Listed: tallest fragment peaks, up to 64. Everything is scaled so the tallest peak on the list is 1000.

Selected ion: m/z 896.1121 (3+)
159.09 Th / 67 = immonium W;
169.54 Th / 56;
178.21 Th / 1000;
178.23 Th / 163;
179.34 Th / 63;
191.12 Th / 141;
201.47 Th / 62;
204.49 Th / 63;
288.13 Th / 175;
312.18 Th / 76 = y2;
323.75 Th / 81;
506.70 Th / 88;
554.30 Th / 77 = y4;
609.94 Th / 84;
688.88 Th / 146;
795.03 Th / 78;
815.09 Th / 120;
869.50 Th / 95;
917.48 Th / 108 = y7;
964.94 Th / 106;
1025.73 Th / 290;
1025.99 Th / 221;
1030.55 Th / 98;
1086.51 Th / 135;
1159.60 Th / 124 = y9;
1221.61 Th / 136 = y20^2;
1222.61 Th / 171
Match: (+42.01)-TTPANAQNASK(+114.04)TWELSLYELHR, probability 60%
Precursor neutral mass: 2685.314 Da

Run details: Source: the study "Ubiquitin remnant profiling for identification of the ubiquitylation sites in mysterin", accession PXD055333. The origin of the sample is Homo sapiens. Proteins were cut into peptides with trypsin. Recorded with HCD fragmentation (instrument: Orbitrap Fusion Lumos).